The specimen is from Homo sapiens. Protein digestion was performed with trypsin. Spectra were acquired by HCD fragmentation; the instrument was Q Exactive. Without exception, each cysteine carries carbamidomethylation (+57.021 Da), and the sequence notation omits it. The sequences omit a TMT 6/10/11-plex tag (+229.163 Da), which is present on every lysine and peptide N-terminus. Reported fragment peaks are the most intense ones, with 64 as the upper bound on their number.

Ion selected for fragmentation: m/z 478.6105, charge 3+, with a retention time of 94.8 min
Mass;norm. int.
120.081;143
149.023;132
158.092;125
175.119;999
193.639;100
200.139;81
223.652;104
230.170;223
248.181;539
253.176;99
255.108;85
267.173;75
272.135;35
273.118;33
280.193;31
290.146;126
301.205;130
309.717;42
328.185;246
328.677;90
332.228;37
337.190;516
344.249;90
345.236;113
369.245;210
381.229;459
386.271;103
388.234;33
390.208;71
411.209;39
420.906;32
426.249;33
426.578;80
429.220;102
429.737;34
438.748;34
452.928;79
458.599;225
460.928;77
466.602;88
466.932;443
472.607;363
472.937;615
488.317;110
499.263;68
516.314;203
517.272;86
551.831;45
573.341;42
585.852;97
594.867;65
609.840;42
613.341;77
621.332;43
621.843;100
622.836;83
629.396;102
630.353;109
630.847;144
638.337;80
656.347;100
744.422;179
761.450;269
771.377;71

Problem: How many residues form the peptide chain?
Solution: 9 residues.

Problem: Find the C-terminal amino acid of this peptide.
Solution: The residue is arginine (R).

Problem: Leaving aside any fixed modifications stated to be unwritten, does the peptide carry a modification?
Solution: The answer is no.

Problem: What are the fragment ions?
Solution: y1 at 175.119; y2 at 290.146; y5^2 at 337.190; b1 at 386.271; b1^2 at 193.639; b2^2 at 267.173; b4 at 761.450; b4^2 at 381.229; b8^2 at 630.353; y1-NH3 at 158.092; y2-H2O at 272.135; y2-NH3 at 273.118; y3-NH3 at 429.220; y5-NH3 at 656.347; y5-H2O^2 at 328.185; y5-NH3^2 at 328.677; y6-NH3 at 771.377; b2-NH3 at 516.314; b3-NH3 at 629.396; b4-NH3 at 744.422; b5-NH3^2 at 429.737; b8-NH3^2 at 621.843; parent-H2O^3 at 472.607; parent-NH3^3 at 472.937; int. DNLR at 499.263; imm(F) at 120.081; whole tag at 230.170

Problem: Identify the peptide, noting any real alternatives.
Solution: RFIDNLRDR
Posterior probability: 99%

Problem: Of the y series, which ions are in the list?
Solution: y1, y2 and y5.

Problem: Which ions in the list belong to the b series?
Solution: b1, b2, b4 and b8.